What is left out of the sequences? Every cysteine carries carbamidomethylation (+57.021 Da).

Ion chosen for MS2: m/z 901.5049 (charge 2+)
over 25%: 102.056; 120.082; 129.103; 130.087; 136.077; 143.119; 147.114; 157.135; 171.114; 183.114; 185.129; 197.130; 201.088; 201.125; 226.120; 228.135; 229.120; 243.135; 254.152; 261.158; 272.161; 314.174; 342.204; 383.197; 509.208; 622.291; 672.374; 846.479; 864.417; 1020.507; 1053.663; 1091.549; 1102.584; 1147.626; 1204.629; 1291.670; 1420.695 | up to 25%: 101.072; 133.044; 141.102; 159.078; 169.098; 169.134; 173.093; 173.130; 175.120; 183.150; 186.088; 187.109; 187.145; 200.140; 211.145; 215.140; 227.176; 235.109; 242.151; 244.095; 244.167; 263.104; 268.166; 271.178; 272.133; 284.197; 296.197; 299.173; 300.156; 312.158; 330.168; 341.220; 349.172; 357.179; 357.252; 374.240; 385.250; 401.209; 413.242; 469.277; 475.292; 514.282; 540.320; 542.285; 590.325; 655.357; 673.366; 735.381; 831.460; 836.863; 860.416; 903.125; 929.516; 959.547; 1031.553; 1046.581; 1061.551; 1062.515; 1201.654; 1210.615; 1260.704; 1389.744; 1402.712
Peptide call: VELAELTSIGNSLTINK
Conf.: secure
Also possible: n/a
Molecular formula: C78H136N20O28
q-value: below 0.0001
From protein: Ecm33p (ECM33, A0A1D8PCY4)
Precursor neutral mass: 1800.995 Da
Stretches of unproven order: V1-E2, G10-L13
Peaks accounted for:
ion	m/z
b(2)	229.120
y(1)-H2O	129.103
a(2)	201.125
ELA internal	314.174
y(1)	147.114
y(2)	261.158
b(3)	342.204
y(8)	846.479
y(11)	1147.626
y(1)-NH3	130.087
E immonium	102.056
y(12)	1260.704
b(4)	413.242
y(9)	959.547
y(10)	1046.581
y(4)	475.292
b(6)	655.357
b(5)	542.285
y(13)	1389.744
y(3)	374.240

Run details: The sample derives from Candida albicans. Experimental condition: material: isolated mitochondria; extract: FASP trypsin digest. Enzymatic digestion was performed using trypsin. The mass spectrometer used was LTQ Orbitrap Elite, with HCD as the fragmentation method.